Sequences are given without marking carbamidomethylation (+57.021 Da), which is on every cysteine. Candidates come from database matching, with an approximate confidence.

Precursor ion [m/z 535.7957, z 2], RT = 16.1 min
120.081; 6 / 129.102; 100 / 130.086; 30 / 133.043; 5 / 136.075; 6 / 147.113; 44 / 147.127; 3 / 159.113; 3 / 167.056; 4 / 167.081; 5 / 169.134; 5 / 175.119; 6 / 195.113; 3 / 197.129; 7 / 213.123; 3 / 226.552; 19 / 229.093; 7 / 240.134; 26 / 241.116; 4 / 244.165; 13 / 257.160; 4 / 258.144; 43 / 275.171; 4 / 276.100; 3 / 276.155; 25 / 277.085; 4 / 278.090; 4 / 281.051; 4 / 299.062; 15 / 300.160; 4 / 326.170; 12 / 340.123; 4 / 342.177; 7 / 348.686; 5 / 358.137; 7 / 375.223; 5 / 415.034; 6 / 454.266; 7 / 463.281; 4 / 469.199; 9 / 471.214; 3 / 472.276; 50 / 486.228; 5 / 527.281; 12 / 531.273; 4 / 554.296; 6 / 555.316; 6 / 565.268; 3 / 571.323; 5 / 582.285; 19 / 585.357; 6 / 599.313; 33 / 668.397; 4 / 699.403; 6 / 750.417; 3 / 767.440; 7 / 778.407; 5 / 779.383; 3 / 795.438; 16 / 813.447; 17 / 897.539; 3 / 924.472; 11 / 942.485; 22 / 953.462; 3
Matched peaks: [(147.113, "y1 +K"), (276.155, "y2 +E"), (375.223, "y3 +V"), (472.276, "y4 +P"), (585.357, "y5 +L"), (699.403, "y6 +N"), (813.447, "y7 +N"), (942.485, "y8 +E"), (258.144, "b2 +KE"), (486.228, "b4 +NN"), (599.313, "b5 +L"), (300.160, "b5²⁺"), (348.686, "b6²⁺ +P"), (795.438, "b7 +V"), (924.472, "b8 +E"), (129.102, "y1-H2O"), (130.086, "y1-NH3"), (454.266, "y4-H2O"), (240.134, "b2-H2O"), (241.116, "b2-NH3"), (469.199, "b4-NH3"), (582.285, "b5-NH3"), (778.407, "b7-NH3"), (767.440, "a7"), (527.281, "precursor-NH3²⁺"), (169.134, "internal PV-CO"), (197.129, "internal PV"), (229.093, "internal NN"), (326.170, "internal PVE"), (340.123, "internal ENN-H2O"), (342.177, "internal NNL"), (358.137, "internal ENN")]
Match: KENNLPVEK
Estimated probability: 0.99
Chemical formula: C46H79N13O16; Error: +0.1 ppm; Intensity explained: 77%; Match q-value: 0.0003; From protein: Asparagine--tRNA ligase (asnS, A0ABX5QS12); Species: Fervidobacterium changbaicum; Measured neutral mass: 1069.577 Da; Termini: one end was not made by the enzyme

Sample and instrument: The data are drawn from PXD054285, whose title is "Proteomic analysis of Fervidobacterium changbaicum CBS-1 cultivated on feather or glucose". Biological source: Fervidobacterium changbaicum. Experimental condition: strain: CBS-1; genome: CP026721. Protease: trypsin. Acquired on Orbitrap Exploris 480.